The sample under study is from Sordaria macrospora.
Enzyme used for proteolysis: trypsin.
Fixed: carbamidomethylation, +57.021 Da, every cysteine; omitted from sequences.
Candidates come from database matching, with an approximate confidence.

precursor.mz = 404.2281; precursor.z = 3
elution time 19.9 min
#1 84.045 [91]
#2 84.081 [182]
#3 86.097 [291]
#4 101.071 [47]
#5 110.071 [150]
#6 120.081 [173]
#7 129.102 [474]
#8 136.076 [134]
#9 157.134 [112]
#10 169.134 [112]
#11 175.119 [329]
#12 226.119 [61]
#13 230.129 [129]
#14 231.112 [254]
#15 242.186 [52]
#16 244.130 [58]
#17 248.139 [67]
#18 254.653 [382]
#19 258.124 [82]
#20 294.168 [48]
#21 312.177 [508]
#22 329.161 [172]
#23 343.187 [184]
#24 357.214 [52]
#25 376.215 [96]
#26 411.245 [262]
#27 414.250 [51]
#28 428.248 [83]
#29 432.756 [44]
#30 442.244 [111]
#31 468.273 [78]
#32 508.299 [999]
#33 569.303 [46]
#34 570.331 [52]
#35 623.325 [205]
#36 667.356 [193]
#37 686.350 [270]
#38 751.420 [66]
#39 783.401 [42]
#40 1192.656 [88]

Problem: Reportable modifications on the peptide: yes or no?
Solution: No, none to report.

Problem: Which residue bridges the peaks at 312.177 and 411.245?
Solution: The match is valine (V): gap 99.068, residue mass 99.068.

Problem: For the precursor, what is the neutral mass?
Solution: 1209.662 Da, i.e. (m/z − 1.00728) × 3.

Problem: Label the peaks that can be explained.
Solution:
- y1 +R, 175.119
- y2 +H, 312.177
- y3 +V, 411.245
- y4 +P, 508.299
- y4^2+, 254.653
- y5 +D, 623.325
- y6 +K, 751.420
- y6^2+, 376.215
- y7^2+ +L, 432.756
- y8^2+ +A, 468.273
- y2-H2O, 294.168
- b2-H2O, 258.124
- b3-H2O, 329.161
- b4-H2O, 442.244
- b6-NH3, 686.350
- b6-H2O^2+, 343.187
- b7-NH3, 783.401
- a1, 101.071
- a2, 248.139
- int LK, 242.186
- int KD, 244.130
- int LKD, 357.214
- int ALKD, 428.248
- Imm-Q-NH3, 84.045
- Imm-K-NH3, 84.081
- Imm-L/I, 86.097
- Imm-H, 110.071
- Imm-F, 120.081

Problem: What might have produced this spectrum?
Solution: QFALKDPVHR
Estimated confidence: secure, 99%
Other possibilities: none

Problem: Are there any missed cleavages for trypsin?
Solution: 1, located after K5.

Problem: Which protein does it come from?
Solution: Importin N-terminal domain-containing protein (SMACR_04965, A0A8S8ZZS3), residues 1051 to 1060.

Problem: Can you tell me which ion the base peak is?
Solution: mz=508.299; ion=y4; description=the last 4 residues (PVHR), charge 1+